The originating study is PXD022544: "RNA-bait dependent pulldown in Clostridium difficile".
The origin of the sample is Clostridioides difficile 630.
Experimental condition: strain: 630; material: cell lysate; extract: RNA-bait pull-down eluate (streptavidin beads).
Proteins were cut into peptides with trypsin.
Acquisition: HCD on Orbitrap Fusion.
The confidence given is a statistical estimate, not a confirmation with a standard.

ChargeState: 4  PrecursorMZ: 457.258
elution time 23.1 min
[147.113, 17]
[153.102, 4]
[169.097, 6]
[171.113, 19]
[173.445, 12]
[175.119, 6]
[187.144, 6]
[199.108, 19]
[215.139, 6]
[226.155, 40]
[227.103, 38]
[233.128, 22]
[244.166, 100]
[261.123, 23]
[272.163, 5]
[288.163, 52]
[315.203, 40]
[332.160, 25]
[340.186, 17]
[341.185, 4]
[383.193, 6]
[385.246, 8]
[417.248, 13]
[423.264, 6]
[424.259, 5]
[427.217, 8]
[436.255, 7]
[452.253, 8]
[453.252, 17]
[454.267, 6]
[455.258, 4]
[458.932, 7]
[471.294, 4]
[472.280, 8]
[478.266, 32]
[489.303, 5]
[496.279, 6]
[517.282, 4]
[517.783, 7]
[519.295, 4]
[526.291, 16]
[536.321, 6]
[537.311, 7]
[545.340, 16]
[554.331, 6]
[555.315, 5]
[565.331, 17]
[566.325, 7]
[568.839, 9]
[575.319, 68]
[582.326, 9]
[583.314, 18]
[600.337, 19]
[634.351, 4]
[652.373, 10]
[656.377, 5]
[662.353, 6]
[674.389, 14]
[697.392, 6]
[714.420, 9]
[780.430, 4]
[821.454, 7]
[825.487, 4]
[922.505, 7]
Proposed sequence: [Acetyl]-KTISQPKPELSPYAPK
P(correct): 90%
Modifications: acetylation on the N-terminus; Molecular formula: C84H136N20O25; Bonds covered: 14 of 15; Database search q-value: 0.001; Organism: Clostridioides difficile
Annotation:
147.113 → y1 +K
244.166 → y2 +P
315.203 → y3 +A
478.266 → y4 +Y
575.319 → y5 +P
288.163 → y5^2
662.353 → y6 +S
452.253 → y12^3
171.113 → b1 +[Acetyl]-K
272.163 → b2 +T
385.246 → b3 +I
472.280 → b4 +S
600.337 → b5 +Q
697.392 → b6 +P
825.487 → b7 +K
526.291 → b9^2 +PE
226.155 → y2-H2O
454.267 → b4-H2O
455.258 → b4-NH3
582.326 → b5-H2O
583.314 → b5-NH3
453.252 → b8-NH3^2
517.282 → b9-H2O^2
517.783 → b9-NH3^2
169.097 → int(AP)
187.144 → int(TI-CO)
199.108 → int(PE-CO)
215.139 → int(TI)
227.103 → int(PE)
233.128 → int(PY-CO)
261.123 → int(PY)
332.160 → int(PYA)
340.186 → int(PEL)
427.217 → int(PELS)
565.331 → int(PKPEL)